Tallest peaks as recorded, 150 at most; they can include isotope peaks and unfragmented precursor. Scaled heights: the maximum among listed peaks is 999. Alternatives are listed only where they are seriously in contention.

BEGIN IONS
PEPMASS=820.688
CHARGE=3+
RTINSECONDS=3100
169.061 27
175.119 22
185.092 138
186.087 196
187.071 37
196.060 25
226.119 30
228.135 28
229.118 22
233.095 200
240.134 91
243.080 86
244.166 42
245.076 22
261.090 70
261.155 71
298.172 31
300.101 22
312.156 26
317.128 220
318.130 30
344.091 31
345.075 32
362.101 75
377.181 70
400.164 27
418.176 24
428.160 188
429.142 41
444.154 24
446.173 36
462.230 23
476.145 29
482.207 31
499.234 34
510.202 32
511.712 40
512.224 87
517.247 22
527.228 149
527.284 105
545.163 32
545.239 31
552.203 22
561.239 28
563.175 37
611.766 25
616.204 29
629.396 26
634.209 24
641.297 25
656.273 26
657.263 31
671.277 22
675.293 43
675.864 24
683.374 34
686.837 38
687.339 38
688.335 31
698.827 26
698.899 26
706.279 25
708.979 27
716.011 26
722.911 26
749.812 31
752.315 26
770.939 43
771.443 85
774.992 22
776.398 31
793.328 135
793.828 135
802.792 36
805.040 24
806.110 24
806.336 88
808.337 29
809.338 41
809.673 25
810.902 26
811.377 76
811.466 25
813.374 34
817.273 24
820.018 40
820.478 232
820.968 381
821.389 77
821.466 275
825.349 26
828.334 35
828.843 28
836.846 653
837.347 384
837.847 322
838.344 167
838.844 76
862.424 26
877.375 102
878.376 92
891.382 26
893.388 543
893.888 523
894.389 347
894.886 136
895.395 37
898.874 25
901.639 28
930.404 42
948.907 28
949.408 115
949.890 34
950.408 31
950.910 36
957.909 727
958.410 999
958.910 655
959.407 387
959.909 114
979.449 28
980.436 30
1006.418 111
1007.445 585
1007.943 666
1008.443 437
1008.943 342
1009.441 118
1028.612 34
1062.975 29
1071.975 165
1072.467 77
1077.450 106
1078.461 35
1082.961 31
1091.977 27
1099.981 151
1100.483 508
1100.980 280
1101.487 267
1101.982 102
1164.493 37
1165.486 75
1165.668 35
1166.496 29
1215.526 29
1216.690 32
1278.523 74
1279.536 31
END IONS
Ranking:
1) EMGQVEISSC[+57.0215]TVDRDTVC[+57.0215]GC[+57.0215]R via the M+1 peak (90%)
Modifications: carbamidomethylation on C10, carbamidomethylation on C18 and carbamidomethylation on C20 | Formula: C94H159N31O38S4 | Theoretical neutral mass: 2458.0345 Da | Intensity explained: 69% | From protein: Tumor necrosis factor receptor superfamily member 1A (TNFRSF1A, P19438) | Residues whose order the peaks leave open: E1-M2, G3-Q4, C10-D13, R14-D15, T16-V17, C18-C20
Interpreted peaks: y1 175.119, int GQ 186.087, int QV 228.135, int VE 229.118, a2 233.095, b2-H2O 243.080, b2 261.090, b3-H2O 300.101, int MGQ 317.128, int MGQ M+1 318.130, a4 418.176, b4-H2O 428.160, b4-NH3 429.142, b4 446.173, y8^2 512.224, a5 517.247, b5-H2O 527.228, b5 545.239, y4 552.203, b6-H2O 656.273, b6-NH3 657.263, y12^2 749.812, y6 752.315, y13^2 793.328, y13^2 M+1 793.828, y14-NH3^2 828.334, y14-NH3^2 M+1 828.843, y14^2 836.846, y14^2 M+1 837.347, y14^2 M+2 837.847, y14^2 M+3 838.344, y15^2 893.388, y15^2 M+1 893.888, y15^2 M+2 894.389, y15^2 M+3 894.886, y16-H2O^2 948.907, y16-H2O^2 M+1 949.408, y16^2 957.909, y16^2 M+1 958.410, y16^2 M+2 958.910, y16^2 M+3 959.407, y8-NH3 1006.418, y17^2 1007.445, y17^2 M+1 1007.943, y17^2 M+2 1008.443, y17^2 M+3 1008.943, y19^2 1099.981, y19^2 M+1 1100.483, y19^2 M+2 1100.980, y19^2 M+3 1101.487

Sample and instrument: The analysed material came from Homo sapiens. Sample conditions: strain: A549; material: cells; treatment: TNF-alpha; extract: FLAG-TNF receptor complex pull-down, in-gel digestion; method: SILAC labelling; fraction: 6. Digest: trypsin. Precursors were fragmented using HCD.